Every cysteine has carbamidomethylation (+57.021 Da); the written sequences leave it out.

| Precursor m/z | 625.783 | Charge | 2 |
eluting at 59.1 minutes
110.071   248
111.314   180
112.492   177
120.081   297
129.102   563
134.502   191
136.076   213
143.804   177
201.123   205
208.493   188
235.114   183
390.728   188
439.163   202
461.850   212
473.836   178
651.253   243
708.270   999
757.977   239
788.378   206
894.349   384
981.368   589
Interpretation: GVISWGSGCGDR [90%]
Mods: only the fixed ones | Calculated monoisotopic mass: 1249.5510 Da | Bond coverage: 4 of 11 | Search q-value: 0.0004 | Source protein: Coagulation factor XII (F12, Q80YC5) | Position in protein: 564-575 | Organism: Mus musculus
Assigned peaks: 129.10: a2 | 201.12: internal IS | 439.16: y8-NH3^2+ | 651.25: y6 | 708.27: y7 | 894.35: y8 | 981.37: y9

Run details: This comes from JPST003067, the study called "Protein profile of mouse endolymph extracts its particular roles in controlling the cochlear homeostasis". The sample analysed here came from Mus musculus. Sample conditions: strain: C57BL/6J. Digestion enzyme: trypsin. Acquired on Q Exactive.